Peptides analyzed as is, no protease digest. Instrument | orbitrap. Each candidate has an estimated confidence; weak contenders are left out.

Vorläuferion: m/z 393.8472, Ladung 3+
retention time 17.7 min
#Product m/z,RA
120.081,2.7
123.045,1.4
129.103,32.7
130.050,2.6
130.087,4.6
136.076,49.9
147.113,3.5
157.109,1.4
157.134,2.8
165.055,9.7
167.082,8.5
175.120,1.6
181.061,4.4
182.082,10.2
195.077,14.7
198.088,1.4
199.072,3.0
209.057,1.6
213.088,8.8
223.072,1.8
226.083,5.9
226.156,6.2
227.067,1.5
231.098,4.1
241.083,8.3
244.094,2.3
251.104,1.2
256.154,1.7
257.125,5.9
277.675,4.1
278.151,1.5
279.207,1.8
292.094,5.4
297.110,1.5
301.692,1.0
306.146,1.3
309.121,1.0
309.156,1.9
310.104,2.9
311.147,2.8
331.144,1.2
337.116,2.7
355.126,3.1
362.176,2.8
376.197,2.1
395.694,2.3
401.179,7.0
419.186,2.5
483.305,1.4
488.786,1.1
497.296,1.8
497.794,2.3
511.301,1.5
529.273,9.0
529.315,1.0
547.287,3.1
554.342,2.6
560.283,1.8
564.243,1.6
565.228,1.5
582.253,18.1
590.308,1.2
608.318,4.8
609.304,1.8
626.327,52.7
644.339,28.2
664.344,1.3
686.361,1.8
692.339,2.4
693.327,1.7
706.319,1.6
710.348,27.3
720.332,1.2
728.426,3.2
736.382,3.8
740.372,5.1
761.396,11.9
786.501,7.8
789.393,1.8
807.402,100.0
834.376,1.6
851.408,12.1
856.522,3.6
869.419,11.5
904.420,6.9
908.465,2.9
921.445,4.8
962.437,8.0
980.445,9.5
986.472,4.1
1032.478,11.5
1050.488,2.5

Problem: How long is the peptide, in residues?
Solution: Residue count: 9.

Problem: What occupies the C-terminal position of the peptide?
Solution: Y = tyrosine.

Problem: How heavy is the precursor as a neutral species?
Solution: The value is 1178.520 Da, the product of (m/z − 1.00728) and 3.

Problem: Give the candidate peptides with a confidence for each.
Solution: EENPKREDY 0.99

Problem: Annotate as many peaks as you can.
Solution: imm. Y = 136.076 | y1 = 182.082 | int. EN-18 = 226.083 | int. PK = 226.156 | a2 = 231.098 | b2-18 = 241.083 | int. EN = 244.094 | y2 = 297.110 | b3-18 = 355.126 | y6-17^2+ = 395.694 | int. RED = 401.179 | int. PKRE = 511.301 | int. KRED = 529.273 | y4-18 = 564.243 | y4-17 = 565.228 | y4 = 582.253 | int. PKRED = 626.327 | y5-18 = 692.339 | y5-17 = 693.327 | y5 = 710.348 | b6-18 = 736.382 | y6-18 = 789.393 | y6 = 807.402 | y7-17 = 904.420 | y7 = 921.445 | b8-18 = 980.445 | y8-18 = 1032.478 | y8 = 1050.488